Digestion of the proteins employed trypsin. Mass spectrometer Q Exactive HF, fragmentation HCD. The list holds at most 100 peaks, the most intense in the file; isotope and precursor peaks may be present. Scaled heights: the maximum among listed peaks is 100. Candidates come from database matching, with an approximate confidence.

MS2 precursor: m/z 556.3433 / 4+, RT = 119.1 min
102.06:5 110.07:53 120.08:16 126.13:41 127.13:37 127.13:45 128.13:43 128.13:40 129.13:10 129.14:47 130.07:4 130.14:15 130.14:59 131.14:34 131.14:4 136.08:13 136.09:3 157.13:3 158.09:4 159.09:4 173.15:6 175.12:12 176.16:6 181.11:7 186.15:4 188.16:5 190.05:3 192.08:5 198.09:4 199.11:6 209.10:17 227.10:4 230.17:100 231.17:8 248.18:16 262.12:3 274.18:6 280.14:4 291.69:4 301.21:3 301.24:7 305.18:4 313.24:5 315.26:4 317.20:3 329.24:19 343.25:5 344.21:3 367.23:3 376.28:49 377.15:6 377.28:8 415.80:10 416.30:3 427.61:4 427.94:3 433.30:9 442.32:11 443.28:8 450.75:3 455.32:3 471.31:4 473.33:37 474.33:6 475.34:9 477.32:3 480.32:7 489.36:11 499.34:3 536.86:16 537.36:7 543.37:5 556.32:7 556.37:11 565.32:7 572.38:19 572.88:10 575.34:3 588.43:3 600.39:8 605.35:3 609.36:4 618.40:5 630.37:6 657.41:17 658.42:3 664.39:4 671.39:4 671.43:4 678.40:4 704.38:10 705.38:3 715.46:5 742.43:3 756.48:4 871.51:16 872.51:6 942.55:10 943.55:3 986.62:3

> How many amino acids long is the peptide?
Length: 15 residues.

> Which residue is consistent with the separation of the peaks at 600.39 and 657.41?
Between the peaks lies a gap of 57.02, matching glycine (G), for which the residue mass is 57.02.

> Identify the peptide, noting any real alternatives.
[TMT6plex]-VLTGGVDAHALEK[TMT6plex]PK[TMT6plex]
Confidence: 0.99

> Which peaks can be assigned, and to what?
376.28 (y1), 473.33 (y2), 415.80 (y3(2+)), 480.32 (y4(2+)), 536.86 (y5(2+)), 572.38 (y6(2+)), 427.61 (y7(3+)), 329.24 (b1), 442.32 (b2), 543.37 (b3), 600.39 (b4), 657.41 (b5), 756.48 (b6), 871.51 (b7), 942.55 (b8), 455.32 (y2-H2O), 471.31 (y4-H2O(2+)), 301.24 (a1), 280.14 (internal AHA), 671.43 (internal ALEK[TMT6plex]), 102.06 (immonium E), 110.07 (immonium H), 230.17 (intact tag), 126.13 (tag reporter), 127.13 (tag reporter), 127.13 (tag reporter), 128.13 (tag reporter), 128.13 (tag reporter), 129.13 (tag reporter), 129.14 (tag reporter), 130.14 (tag reporter), 130.14 (tag reporter), 131.14 (tag reporter), 131.14 (tag reporter), 231.17 (intact tag iso1), 377.28 (y1 iso1), 416.30 (y3(2+) iso1), 427.94 (y7(3+) iso1), 474.33 (y2 iso1), 537.36 (y5(2+) iso1), 572.88 (y6(2+) iso1), 658.42 (b5 iso1), 872.51 (b7 iso1), 943.55 (b8 iso1)